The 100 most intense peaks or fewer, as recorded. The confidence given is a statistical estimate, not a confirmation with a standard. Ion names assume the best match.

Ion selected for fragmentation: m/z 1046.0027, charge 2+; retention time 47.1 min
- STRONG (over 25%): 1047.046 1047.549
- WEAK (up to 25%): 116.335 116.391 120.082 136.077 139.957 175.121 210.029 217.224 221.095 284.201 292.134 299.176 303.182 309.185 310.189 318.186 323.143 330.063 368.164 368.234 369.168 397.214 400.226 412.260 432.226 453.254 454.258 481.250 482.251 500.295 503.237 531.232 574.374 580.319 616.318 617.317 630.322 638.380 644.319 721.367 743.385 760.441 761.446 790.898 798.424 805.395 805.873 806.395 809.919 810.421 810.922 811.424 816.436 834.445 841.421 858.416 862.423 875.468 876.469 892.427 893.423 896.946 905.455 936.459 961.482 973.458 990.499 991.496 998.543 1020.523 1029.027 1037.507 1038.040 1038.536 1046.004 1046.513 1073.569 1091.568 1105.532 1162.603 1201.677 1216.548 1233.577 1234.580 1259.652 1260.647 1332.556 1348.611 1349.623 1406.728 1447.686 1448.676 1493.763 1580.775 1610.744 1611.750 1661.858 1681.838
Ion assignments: 175.121 = y_1 +R; 574.374 = y_5; 760.441 = y_7 +GE; 875.468 = y_8 +N[Deamidated]; 990.499 = y_9 +D; 1105.532 = y_10 +D; 1233.577 = y_11 +Q; 1348.611 = y_12 +D; 1447.686 = y_13 +V; 1610.744 = y_14 +Y; 805.873 = y_14++; 862.423 = y_15++ +I; 221.095 = b_2 +YG; 368.164 = b_3 +F; 481.250 = b_4 +I; 644.319 = b_5 +Y; 743.385 = b_6 +V; 858.416 = b_7 +D; 1216.548 = y_11-NH3; 453.254 = a_4; 616.318 = a_5; 1046.004 = p++; 318.186 = internal-GFI; 120.082 = imm F; 136.077 = imm Y; 369.168 = b_3 M+1; 454.258 = a_4 M+1; 482.251 = b_4 M+1; 617.317 = a_5 M+1; 761.446 = y_7 M+1; 876.469 = y_8 M+1; 991.496 = y_9 M+1; 1046.513 = p++ M+1; 1234.580 = y_11 M+1; 1349.623 = y_12 M+1; 1611.750 = y_14 M+1
Proposed peptide: YGFIYVDQDDN[Deamidated]GEGTLKR (99%)
Monoisotopic mass: 2089.9593 Da
Share of listed intensity explained: 29%
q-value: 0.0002
Neutral mass: 2089.991 Da
Order not fixed by the main ion series: Y1-G2, G12-E13, G14-K17

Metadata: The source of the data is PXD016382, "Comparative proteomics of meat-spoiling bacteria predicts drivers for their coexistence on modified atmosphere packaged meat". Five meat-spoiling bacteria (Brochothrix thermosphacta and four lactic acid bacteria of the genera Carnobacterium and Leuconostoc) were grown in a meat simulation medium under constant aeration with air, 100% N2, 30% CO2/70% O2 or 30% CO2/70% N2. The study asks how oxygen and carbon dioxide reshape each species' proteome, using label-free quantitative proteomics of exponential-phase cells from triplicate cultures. The sample: material: bacterial cells; medium: meat simulation medium; time: exponential growth phase. Digestion protease: trypsin. The fragmentation method was HCD, and the measurements were made on Q Exactive HF-X.